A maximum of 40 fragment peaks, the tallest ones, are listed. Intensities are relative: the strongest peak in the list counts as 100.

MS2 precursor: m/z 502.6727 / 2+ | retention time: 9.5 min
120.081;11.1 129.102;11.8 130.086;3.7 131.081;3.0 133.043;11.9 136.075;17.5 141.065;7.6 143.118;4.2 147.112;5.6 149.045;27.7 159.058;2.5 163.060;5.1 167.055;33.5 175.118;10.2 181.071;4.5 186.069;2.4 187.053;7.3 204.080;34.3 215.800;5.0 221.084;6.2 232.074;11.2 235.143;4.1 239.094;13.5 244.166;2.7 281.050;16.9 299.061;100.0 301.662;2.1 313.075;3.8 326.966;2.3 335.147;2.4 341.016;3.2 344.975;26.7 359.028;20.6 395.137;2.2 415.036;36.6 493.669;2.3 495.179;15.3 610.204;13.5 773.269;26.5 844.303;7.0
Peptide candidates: {"C[Carbamidomethyl]AYDC[Carbamidomethyl]C[Carbamidomethyl]R": "firm"}
Mods: carbamidomethylation on C1, carbamidomethylation on C5 and carbamidomethylation on C6; Elemental formula: C37H57N13O14S3; Error: -0.2 ppm; Matched intensity: 29%; Protein match: Mucin-2 (Fcgbpl1, E9PVG8); Neutral mass: 1003.331 Da; Peptide ends: one end was not made by the enzyme
Fragment assignments: 133.043: a1 | 136.075: Y immonium | 175.118: y1 | 204.080: a2 | 232.074: b2 | 335.147: y2 | 395.137: b3 | 493.669: parent-H2O^2+ | 495.179: y3 | 610.204: y4 | 773.269: y5 | 844.303: y6

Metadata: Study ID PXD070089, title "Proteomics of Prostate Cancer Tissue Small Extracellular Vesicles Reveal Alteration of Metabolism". Sampled organism(s): Mus musculus. sEVs isolated by ultracentrifugation with an iodixanol cushion; urea lysis, reduction and alkylation, acetone precipitation, trypsin digestion, C18 desalting; label-free LC-MS/MS on a Q Exactive HF. Conditions of this sample: material: prostate tissue small extracellular vesicles; extract: ultracentrifugation with iodixanol density cushion. Proteins were subjected to digestion with trypsin. Spectra were acquired by HCD fragmentation; the instrument was Q Exactive HF.